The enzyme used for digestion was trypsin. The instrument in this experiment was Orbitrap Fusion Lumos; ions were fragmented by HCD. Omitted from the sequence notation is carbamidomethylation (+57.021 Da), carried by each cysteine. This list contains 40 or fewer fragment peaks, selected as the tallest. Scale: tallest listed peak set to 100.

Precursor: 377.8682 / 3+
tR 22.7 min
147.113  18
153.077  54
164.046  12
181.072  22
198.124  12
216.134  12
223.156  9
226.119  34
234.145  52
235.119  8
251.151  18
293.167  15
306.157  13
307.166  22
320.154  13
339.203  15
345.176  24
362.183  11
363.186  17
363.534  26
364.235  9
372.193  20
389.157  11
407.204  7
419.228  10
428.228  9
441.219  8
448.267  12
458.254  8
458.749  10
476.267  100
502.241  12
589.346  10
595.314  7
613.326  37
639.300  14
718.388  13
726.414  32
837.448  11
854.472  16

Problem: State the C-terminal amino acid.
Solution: Lysine, i.e. K.

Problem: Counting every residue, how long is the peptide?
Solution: The peptide is 9 residues long.

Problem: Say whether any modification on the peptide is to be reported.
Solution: Yes, modified as follows: carbamylation on the N-terminus.

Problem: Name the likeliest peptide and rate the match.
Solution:
1) (carb)-HPQLHIESK (confidence 85%)

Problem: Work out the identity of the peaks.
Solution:
y1+ 147.11
y2+ 234.15
y3+ 363.19
y4+ 476.27
y5+ 613.33
y5++ 307.17
y6+ 726.41
y7+ 854.47
b1+ 181.07
y2-H2O+ 216.13
y3-H2O+ 345.18
y4-H2O+ 458.25
y5-H2O+ 595.31
y7-NH3+ 837.45
y7-NH3++ 419.23
b3-NH3+ 389.16
b4-NH3+ 502.24
b5-NH3+ 639.30
b5-NH3++ 320.15
b7-NH3++ 441.22
a1+ 153.08
precursor-NH3+++ 372.19
internal-PQ-CO 198.12
internal-LH-CO 223.16
internal-PQ 226.12
internal-LH 251.15
internal-PQL 339.20
internal-LHI 364.24
internal-PQLHI 589.35
internal-PQLHIE 718.39

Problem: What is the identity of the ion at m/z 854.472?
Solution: m/z 854.472 corresponds to y7+, i.e. the last 7 residues (QLHIESK), charge 1+.

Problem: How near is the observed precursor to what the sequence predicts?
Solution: That is an error of -0.4 ppm, since the calculated m/z is 377.8684.

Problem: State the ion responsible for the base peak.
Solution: Assignment for m/z 476.267: y4+, i.e. the last 4 residues (IESK), charge 1+.

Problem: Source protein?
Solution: Casein kinase I isoform delta (CSNK1D, P48730, Homo sapiens), residues 46 to 54 (other genes whose proteins hold it: 3).